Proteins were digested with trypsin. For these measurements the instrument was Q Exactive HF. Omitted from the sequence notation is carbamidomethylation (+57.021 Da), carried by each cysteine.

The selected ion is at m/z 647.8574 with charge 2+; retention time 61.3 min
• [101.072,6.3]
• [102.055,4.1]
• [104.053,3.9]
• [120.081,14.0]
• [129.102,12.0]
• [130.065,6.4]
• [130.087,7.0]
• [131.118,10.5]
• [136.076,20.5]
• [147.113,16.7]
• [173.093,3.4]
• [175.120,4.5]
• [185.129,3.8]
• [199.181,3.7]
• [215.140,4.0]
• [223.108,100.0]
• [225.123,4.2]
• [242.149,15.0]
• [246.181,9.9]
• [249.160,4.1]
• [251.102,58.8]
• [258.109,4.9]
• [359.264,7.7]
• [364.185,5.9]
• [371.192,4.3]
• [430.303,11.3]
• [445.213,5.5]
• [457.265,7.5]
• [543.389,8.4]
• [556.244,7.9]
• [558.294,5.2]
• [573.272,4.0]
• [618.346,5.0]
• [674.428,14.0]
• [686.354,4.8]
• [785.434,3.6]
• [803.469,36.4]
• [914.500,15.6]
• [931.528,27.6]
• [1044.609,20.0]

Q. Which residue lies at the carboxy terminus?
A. That is lysine (K).

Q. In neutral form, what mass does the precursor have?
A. 1293.700 Da [(m/z − 1.00728) × 2].

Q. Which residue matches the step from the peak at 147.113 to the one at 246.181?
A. The match is valine (V): gap 99.068, residue mass 99.068.

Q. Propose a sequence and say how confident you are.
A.
- SYLQEMLALVK [99%]

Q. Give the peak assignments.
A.
- 101.072: Imm-Q
- 102.055: Imm-E
- 104.053: Imm-M
- 129.102: y1-H2O
- 130.087: y1-NH3
- 136.076: Imm-Y
- 147.113: y1
- 185.129: internal LA
- 223.108: a2
- 242.149: internal LQ
- 246.181: y2
- 251.102: b2
- 258.109: internal QE
- 359.264: y3
- 364.185: b3
- 371.192: internal LQE
- 430.303: y4
- 445.213: internal EMLA
- 457.265: y8-H2O++
- 543.389: y5
- 674.428: y6
- 803.469: y7
- 914.500: y8-NH3
- 931.528: y8
- 1044.609: y9